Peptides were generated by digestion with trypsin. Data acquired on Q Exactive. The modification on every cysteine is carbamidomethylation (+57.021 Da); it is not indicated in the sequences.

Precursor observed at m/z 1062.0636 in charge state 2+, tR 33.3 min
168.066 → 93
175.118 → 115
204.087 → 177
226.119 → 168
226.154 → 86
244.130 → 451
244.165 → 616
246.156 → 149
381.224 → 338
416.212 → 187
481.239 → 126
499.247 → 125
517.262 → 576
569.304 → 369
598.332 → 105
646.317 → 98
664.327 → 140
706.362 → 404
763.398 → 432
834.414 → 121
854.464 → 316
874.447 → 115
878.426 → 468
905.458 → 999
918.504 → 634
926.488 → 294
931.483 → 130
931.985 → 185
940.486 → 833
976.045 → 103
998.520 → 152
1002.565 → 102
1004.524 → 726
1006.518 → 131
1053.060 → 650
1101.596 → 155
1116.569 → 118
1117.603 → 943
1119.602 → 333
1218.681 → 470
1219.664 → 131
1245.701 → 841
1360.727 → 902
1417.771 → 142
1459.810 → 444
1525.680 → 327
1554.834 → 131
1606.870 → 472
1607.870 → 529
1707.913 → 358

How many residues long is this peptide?
Peptide length = 19 residues.

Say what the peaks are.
[(244.165, "y(2) +PK"), (381.224, "y(3) +H"), (569.304, "y(5) +ST"), (706.362, "y(6) +H"), (834.414, "y(7) +Q"), (905.458, "y(8) +A"), (1004.524, "y(9) +V"), (1117.603, "y(10) +L"), (1245.701, "y(11) +K"), (1360.727, "y(12) +D"), (1459.810, "y(13) +V"), (1606.870, "y(14) +F"), (1707.913, "y(15) +T"), (854.464, "y(15)(2+)"), (918.504, "y(16)(2+) +K"), (416.212, "b(4)"), (517.262, "b(5) +T"), (664.327, "b(6) +F"), (763.398, "b(7) +V"), (878.426, "b(8) +D"), (1006.518, "b(9) +K"), (1119.602, "b(10) +L"), (1218.681, "b(11) +V"), (1417.771, "b(13) +AQ"), (1554.834, "b(14) +H"), (940.486, "b(17)(2+) +STH"), (226.154, "y(2)-H2O"), (499.247, "b(5)-H2O"), (646.317, "b(6)-H2O"), (1101.596, "b(10)-H2O"), (931.483, "b(17)-H2O(2+)"), (931.985, "b(17)-NH3(2+)"), (1053.060, "precursor-H2O(2+)"), (244.130, "DK internal"), (1607.870, "y(14) 13C")]

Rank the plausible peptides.
ATDKTFVDKLVAQHSTHPK
Estimated probability: 99%

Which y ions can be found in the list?
y2, y3, y5, y6, y7, y8, y9, y10, y11, y12, y13, y14, y15 and y16.

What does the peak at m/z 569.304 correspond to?
The identity of the m/z 569.304 peak is y(5): the last 5 residues (STHPK), charge 1+.

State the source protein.
Myosin motor domain-containing protein (DPMN_026642, A0A9D4RDQ0), residues 442 to 460.

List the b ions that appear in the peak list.
b4, b5, b6, b7, b8, b9, b10, b11, b13, b14 and b17.